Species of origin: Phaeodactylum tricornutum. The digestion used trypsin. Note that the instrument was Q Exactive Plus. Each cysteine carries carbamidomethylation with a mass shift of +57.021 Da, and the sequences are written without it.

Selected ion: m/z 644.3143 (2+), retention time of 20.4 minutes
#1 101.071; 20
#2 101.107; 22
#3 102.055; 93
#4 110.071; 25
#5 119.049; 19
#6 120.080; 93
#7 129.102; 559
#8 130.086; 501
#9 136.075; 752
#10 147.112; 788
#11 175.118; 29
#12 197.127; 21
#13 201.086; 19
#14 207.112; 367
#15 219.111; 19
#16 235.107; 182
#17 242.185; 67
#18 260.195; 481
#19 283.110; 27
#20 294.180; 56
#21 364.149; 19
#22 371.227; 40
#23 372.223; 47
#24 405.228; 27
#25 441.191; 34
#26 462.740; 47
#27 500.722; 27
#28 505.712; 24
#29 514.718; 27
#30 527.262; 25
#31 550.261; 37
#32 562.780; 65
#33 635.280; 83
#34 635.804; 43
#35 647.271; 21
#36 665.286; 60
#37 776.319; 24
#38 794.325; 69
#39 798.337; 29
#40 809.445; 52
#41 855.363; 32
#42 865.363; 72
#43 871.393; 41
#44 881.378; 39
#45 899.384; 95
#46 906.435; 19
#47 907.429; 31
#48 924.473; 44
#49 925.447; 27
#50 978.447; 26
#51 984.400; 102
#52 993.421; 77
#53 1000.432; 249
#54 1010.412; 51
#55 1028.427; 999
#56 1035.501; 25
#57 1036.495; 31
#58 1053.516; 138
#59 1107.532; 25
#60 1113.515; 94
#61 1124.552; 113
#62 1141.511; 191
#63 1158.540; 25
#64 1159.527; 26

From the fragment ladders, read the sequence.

Precursor record: m/z 644.3143 | charge 2+ | neutral mass 1286.614 Da.

Take water plus a proton (19.018) as the start and read the y series from the C-terminus:
y1 147.112: +128.094 = K
y2 260.195: +113.083 = L/I
y 809.445: +549.250 = a stretch of undetermined residues
y 924.473: +115.028 = D
y 1053.516: +129.043 = E
y 1124.552: +71.036 = A
MH+ exceeds the last y ion by 163.07, corresponding to Y

Stepping through the b ions from the N-terminus, beginning from a proton (1.007):
b2 235.107: +234.100 = possibly A + Y, or F + S, or H + P
b3 364.149: +129.042 = E
b5 635.280: +271.131 = possibly D + R
b6 798.337: +163.057 = Y
b7 899.384: +101.047 = T
b8 1028.427: +129.043 = E
b9 1141.511: +113.084 = L/I
MH+ - H2O - last b ion: 128.10 = K

The complement of y 809.445 lies 156.10 from b 635.280: R

Answer: the peptide is YAEDRYTEIK, with calculated mass 1286.614 Da. Caveat: nothing in these steps tells L from I.

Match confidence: high
Fragment annotation:
| m/z | ion |
|---|---|
| 101.107 | imm. K |
| 102.055 | imm. E |
| 129.102 | y1-H2O+ |
| 130.086 | y1-NH3+ |
| 136.075 | imm. Y |
| 147.112 | y1+ |
| 201.086 | internal-AE |
| 207.112 | a2+ |
| 235.107 | b2+ |
| 242.185 | y2-H2O+ |
| 260.195 | y2+ |
| 364.149 | b3+ |
| 371.227 | y3-H2O+ |
| 405.228 | y6++ |
| 441.191 | b7-H2O++ |
| 462.740 | y7++ |
| 505.712 | b8-H2O++ |
| 514.718 | b8++ |
| 527.262 | y8++ |
| 550.261 | internal-RYTE |
| 562.780 | y9++ |
| 635.280 | b5+ |
| 635.804 | precursor-NH3++ |
| 798.337 | b6+ |
| 809.445 | y6+ |
| 871.393 | a7+ |
| 881.378 | b7-H2O+ |
| 899.384 | b7+ |
| 924.473 | y7+ |
| 1000.432 | a8+ |
| 1010.412 | b8-H2O+ |
| 1028.427 | b8+ |
| 1035.501 | y8-H2O+ |
| 1036.495 | y8-NH3+ |
| 1053.516 | y8+ |
| 1107.532 | y9-NH3+ |
| 1113.515 | a9+ |
| 1124.552 | y9+ |
| 1141.511 | b9+ |